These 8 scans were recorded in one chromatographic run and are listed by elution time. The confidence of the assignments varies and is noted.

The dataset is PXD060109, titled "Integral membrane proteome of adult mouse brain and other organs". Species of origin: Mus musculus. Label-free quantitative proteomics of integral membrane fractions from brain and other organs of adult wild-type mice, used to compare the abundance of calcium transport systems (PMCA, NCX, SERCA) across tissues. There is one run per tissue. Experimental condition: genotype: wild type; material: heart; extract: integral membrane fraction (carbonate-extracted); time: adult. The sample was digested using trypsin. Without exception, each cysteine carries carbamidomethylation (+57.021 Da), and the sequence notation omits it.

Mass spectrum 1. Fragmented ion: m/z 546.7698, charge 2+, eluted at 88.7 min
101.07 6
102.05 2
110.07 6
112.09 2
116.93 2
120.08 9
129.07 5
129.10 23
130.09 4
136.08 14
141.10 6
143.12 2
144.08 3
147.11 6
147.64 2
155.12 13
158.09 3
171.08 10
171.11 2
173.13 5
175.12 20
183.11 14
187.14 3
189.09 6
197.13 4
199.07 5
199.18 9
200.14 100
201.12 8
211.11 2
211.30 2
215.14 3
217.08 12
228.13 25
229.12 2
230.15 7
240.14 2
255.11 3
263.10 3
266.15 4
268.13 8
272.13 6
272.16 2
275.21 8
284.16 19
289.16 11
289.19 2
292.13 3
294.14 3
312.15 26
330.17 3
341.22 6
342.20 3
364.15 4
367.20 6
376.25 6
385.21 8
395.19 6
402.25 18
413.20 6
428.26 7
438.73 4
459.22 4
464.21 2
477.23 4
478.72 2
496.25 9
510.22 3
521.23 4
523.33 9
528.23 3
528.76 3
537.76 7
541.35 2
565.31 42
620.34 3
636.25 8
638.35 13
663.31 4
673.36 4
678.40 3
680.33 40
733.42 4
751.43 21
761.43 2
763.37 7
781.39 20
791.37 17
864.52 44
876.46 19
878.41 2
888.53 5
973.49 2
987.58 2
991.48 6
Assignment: TDLT(-h2o)DYLNR [uncertain]
Assigned peaks: 112.09 is immonium R-NH3; 136.08 is immonium Y; 158.09 is y1-NH3; 175.12 is y1; 189.09 is a2; 199.07 is b2-H2O; 217.08 is b2; 272.13 is y2-NH3; 289.16 is y2; 312.15 is b3-H2O; 330.17 is b3; 385.21 is a4; 395.19 is b4-H2O; 402.25 is y3; 413.20 is b4; 438.73 is y7^2+; 496.25 is y8^2+; 510.22 is b5-H2O; 528.23 is b5; 537.76 is p-H2O^2+; 565.31 is y4; 663.31 is y5-NH3; 680.33 is y5; 763.37 is y6; 876.46 is y7; 991.48 is y8

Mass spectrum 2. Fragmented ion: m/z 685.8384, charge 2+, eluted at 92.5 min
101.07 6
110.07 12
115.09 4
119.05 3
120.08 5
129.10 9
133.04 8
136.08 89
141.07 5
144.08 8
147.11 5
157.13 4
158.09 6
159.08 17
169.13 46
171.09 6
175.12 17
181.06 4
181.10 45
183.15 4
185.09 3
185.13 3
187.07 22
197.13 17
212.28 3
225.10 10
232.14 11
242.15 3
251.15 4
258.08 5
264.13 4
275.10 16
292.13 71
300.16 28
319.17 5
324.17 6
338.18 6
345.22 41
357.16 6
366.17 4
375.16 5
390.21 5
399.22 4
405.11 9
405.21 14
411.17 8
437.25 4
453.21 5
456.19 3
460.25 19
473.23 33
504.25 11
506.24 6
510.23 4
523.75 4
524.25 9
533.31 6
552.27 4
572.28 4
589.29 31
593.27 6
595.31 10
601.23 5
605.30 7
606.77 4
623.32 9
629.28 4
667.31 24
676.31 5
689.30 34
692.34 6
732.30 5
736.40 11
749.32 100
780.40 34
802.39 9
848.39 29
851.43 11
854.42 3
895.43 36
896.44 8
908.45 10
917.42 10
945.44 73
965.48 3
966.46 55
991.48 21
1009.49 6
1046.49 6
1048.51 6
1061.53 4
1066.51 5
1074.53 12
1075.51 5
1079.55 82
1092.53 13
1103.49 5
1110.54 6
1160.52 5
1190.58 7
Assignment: YQLADLYNASGR [secure]
Modifications: none
Cleavage: one end was not made by the enzyme
Assigned peaks: 101.07 is immonium Q; 136.08 is immonium Y; 158.09 is y1-NH3; 175.12 is y1; 232.14 is y2; 264.13 is a2; 275.10 is b2-NH3; 292.13 is b2; 300.16 is internal LAD; 319.17 is y3; 390.21 is y4; 405.21 is b3; 504.25 is y5; 667.31 is y6; 780.40 is y7; 895.43 is y8; 966.46 is y9; 1061.53 is y10-H2O; 1079.55 is y10; 1190.58 is y11-NH3

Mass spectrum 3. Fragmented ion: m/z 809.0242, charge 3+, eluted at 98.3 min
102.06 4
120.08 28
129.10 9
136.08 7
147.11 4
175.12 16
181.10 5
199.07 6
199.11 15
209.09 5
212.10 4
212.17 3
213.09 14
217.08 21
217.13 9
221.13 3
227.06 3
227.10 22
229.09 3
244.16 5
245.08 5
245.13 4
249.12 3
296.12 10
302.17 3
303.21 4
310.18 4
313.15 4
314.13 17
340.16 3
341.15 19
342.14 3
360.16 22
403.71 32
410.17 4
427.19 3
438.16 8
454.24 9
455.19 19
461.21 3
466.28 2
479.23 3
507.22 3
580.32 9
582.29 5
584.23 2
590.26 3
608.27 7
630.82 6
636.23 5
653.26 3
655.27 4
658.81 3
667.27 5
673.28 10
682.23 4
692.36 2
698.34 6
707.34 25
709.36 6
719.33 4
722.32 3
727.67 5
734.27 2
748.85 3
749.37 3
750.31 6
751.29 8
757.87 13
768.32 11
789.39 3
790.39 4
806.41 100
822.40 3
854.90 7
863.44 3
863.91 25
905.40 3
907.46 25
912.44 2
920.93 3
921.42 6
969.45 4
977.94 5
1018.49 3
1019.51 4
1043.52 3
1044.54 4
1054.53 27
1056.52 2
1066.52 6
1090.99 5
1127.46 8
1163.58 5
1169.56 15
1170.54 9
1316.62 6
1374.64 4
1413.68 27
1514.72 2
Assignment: (fo)-DTPENNPDTPFDFTPENYKR [favoured]; else DT(fo)PENNPDTPFDFTPENYKR [outside chance]
Assigned peaks for the leading candidate: 102.06 is immonium E; 120.08 is immonium F; 136.08 is immonium Y; 175.12 is y1; 181.10 is internal TP-H2O; 199.11 is internal TP; 209.09 is internal PE-H2O; 212.10 is internal NP; 213.09 is internal PD; 217.08 is a2; 217.13 is internal PF-CO; 221.13 is internal FT-CO; 227.06 is b2-H2O; 227.10 is internal PE; 229.09 is internal NN; 245.08 is b2; 245.13 is internal PF; 249.12 is internal FT; 303.21 is y2; 314.13 is a3; 341.15 is internal PEN; 360.16 is internal PFD; 403.71 is y6^2+; 410.17 is internal FDF; 454.24 is y7^2+; 455.19 is internal PENN; 461.21 is internal DTPF; 466.28 is y3; 507.22 is internal PFDF; 580.32 is y4; 608.27 is internal PFDFT; 658.81 is y10^2+; 667.27 is internal PENNPD; 673.28 is internal PDTPFD; 682.23 is b6-NH3; 698.34 is y11-H2O^2+; 707.34 is y11^2+; 709.36 is y5; 727.67 is y18^3+; 748.85 is y12-H2O^2+; 749.37 is y12-NH3^2+; 757.87 is y12^2+; 789.39 is y6-NH3; 806.41 is y6; 854.90 is y14-H2O^2+; 863.91 is y14^2+; 907.46 is y7; 920.93 is y15^2+; 969.45 is y16-NH3^2+; 977.94 is y16^2+; 1054.53 is y8; 1090.99 is y18^2+; 1169.56 is y9; 1316.62 is y10; 1413.68 is y11; 1514.72 is y12

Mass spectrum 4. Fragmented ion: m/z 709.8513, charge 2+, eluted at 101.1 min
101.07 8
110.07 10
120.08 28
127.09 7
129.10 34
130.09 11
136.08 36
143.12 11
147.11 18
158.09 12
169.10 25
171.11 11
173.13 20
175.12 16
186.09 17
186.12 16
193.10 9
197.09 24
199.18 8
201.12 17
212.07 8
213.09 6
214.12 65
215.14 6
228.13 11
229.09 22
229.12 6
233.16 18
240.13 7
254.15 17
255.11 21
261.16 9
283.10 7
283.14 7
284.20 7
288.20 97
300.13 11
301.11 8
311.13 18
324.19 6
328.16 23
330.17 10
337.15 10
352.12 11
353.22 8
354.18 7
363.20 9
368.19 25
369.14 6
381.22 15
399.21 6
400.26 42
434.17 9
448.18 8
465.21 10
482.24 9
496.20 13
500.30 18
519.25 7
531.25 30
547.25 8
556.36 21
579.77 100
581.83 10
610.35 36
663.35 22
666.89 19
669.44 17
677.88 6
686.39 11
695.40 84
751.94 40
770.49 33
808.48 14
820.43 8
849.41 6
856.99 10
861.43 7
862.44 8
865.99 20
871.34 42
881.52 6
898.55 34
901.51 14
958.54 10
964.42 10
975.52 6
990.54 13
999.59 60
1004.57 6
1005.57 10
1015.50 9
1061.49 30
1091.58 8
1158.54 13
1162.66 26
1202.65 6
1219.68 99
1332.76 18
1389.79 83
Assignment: LFPPS(fo)ADYPDLR [probable]
Modifications: formylation on S5
Assigned peaks: 120.08 is immonium F; 136.08 is immonium Y; 158.09 is y1-NH3; 175.12 is y1; 233.16 is a2; 261.16 is b2; 288.20 is y2; 496.20 is internal PPS(fo)AD; 531.25 is y9^2+; 579.77 is y10^2+; 663.35 is y5; 849.41 is y7; 1061.49 is y9; 1158.54 is y10

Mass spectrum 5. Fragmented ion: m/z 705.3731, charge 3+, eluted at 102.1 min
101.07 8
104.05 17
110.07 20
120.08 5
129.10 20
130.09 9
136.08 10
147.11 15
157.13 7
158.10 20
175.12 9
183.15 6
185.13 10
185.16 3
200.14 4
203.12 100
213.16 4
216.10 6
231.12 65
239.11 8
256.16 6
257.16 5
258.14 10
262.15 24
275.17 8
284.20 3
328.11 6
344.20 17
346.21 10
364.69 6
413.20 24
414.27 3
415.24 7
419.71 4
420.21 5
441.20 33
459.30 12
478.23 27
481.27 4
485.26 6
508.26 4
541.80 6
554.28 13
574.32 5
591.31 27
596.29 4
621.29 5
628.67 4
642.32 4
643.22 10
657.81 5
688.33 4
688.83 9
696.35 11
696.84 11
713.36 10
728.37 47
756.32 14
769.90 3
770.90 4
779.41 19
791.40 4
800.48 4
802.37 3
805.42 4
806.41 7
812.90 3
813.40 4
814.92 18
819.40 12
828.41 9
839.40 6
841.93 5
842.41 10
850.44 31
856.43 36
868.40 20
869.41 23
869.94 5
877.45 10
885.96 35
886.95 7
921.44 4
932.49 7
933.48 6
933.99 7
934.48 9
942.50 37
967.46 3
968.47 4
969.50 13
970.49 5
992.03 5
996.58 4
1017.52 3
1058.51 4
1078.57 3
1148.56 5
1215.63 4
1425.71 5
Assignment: MVLAAAGGVEHQQLLDLAQK + a sodium ion in place of a proton (+21.982 Da) (site open) [probable]
Assigned peaks: 101.07 is immonium Q; 104.05 is immonium M; 110.07 is immonium H; 129.10 is y1-H2O; 130.09 is y1-NH3; 147.11 is y1; 157.13 is internal LA-CO; 185.13 is internal LA; 185.16 is internal VL-CO; 203.12 is a2; 213.16 is internal VL; 231.12 is b2; 256.16 is internal LAA; 257.16 is y2-H2O; 258.14 is y2-NH3; 275.17 is y2; 284.20 is internal VLA; 344.20 is b3; 346.21 is y3; 415.24 is b4; 459.30 is y4; 574.32 is y5; 628.67 is y18^3+; 657.81 is b13^2+; 770.90 is b15^2+; 779.41 is y14^2+; 800.48 is y7; 806.41 is y15-NH3^2+; 814.92 is y15^2+; 819.40 is b16-H2O^2+; 828.41 is b16^2+; 841.93 is y16-NH3^2+; 850.44 is y16^2+; 877.45 is y17-NH3^2+; 885.96 is y17^2+; 921.44 is b10; 933.99 is y18-NH3^2+; 942.50 is y18^2+; 992.03 is y19^2+; 1058.51 is b11

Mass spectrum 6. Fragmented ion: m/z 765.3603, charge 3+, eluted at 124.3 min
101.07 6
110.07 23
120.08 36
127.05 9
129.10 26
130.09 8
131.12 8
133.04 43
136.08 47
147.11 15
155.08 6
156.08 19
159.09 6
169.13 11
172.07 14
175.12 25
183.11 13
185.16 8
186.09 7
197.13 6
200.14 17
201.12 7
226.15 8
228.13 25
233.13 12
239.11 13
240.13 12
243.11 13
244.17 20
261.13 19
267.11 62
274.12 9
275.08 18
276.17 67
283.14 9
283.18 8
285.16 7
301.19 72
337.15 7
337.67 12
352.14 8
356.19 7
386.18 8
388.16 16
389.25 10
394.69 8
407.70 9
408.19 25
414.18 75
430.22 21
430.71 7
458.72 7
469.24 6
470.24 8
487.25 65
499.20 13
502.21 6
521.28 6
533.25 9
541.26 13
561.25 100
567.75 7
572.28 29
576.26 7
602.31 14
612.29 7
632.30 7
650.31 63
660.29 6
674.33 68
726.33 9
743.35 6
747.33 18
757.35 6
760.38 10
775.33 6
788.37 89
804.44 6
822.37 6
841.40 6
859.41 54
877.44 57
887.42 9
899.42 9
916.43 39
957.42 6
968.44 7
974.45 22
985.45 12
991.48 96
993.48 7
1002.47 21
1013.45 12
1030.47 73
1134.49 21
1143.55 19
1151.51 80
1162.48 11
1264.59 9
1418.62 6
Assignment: (fo)-THFFLNAGNLCNLNYGEGPK [uncertain]; else T(fo)HFFLNAGNLCNLNYGEGPK [outside chance]
Assigned peaks for the leading candidate: 110.07 is immonium H; 120.08 is immonium F; 129.10 is y1-H2O; 130.09 is y1-NH3; 133.04 is immonium C(cam); 136.08 is immonium Y; 147.11 is y1; 155.08 is internal GP; 172.07 is internal GN; 186.09 is internal NA; 200.14 is internal LN-CO; 226.15 is y2-H2O; 228.13 is internal LN; 239.11 is a2; 243.11 is internal NAG; 244.17 is y2; 267.11 is b2; 274.12 is internal LC; 275.08 is internal CN; 283.18 is y3-H2O; 285.16 is internal GNL; 301.19 is y3; 337.67 is b5^2+; 356.19 is internal LNAG; 386.18 is a3; 388.16 is internal NLC; 394.69 is b6^2+; 414.18 is b3; 430.22 is y8-H2O^2+; 430.71 is y8-NH3^2+; 458.72 is b8^2+; 469.24 is y5-H2O; 487.25 is y5; 502.21 is internal NLCN; 533.25 is a4; 561.25 is b4; 567.75 is y10-NH3^2+; 572.28 is b10^2+; 576.26 is y10^2+; 632.30 is y6-H2O; 650.31 is y6; 674.33 is b5; 747.33 is y7-NH3; 757.35 is b13-NH3^2+; 760.38 is a6; 788.37 is b6; 841.40 is b7-H2O; 859.41 is b7; 877.44 is y8; 916.43 is b8; 974.45 is y9-NH3; 991.48 is y9; 1013.45 is b9-NH3; 1030.47 is b9; 1134.49 is y10-NH3; 1143.55 is b10; 1151.51 is y10; 1264.59 is y11; 1418.62 is y13-NH3

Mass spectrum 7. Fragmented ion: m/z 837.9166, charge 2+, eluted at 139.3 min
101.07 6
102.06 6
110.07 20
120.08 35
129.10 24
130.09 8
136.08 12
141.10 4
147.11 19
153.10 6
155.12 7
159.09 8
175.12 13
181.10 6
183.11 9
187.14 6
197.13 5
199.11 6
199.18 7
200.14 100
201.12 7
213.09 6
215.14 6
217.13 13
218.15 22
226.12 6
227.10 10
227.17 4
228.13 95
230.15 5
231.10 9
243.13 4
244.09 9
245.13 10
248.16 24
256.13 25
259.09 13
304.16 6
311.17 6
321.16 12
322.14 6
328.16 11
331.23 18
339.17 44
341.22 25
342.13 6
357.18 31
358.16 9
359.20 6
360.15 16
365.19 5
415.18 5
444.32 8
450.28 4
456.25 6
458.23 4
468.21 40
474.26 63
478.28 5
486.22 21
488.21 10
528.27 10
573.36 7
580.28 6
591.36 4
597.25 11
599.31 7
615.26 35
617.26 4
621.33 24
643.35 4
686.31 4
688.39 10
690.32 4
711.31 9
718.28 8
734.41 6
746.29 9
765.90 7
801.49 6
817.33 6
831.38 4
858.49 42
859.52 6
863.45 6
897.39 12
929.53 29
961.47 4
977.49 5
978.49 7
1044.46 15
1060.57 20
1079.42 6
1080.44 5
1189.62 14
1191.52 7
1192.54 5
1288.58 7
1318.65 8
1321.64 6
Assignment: (fo)-NLTEEMAGLDEIIAK [probable]
Modifications: formylation on the N-terminus
Assigned peaks: 102.06 is immonium E; 129.10 is y1-H2O; 130.09 is y1-NH3; 147.11 is y1; 200.14 is y2-H2O; 201.12 is y2-NH3; 218.15 is y2; 228.13 is a2; 256.13 is b2; 331.23 is y3; 339.17 is b3-H2O; 357.18 is b3; 358.16 is internal LDE; 415.18 is internal GLDE; 444.32 is y4; 468.21 is b4-H2O; 486.22 is b4; 573.36 is y5; 597.25 is b5-H2O; 615.26 is b5; 688.39 is y6; 746.29 is b6; 817.33 is b7; 858.49 is y8; 929.53 is y9; 1060.57 is y10; 1189.62 is y11; 1318.65 is y12

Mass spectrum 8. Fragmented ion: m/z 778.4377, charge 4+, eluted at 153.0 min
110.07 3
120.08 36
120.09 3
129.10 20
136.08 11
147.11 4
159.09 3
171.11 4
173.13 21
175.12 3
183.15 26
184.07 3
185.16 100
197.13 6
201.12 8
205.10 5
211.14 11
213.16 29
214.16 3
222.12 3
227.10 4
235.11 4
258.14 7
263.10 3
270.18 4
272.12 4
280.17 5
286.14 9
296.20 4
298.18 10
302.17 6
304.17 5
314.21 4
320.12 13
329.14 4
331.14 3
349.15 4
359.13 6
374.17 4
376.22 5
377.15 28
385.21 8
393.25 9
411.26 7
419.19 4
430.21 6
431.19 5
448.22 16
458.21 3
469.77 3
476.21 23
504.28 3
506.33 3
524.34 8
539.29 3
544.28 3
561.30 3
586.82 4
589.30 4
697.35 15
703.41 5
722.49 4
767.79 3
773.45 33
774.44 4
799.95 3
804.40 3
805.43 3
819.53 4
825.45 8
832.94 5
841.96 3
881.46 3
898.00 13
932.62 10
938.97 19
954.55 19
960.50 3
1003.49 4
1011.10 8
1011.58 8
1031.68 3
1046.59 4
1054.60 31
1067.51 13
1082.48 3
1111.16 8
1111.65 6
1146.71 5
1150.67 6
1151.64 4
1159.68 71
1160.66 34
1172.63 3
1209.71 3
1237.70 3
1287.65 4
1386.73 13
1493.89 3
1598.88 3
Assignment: none found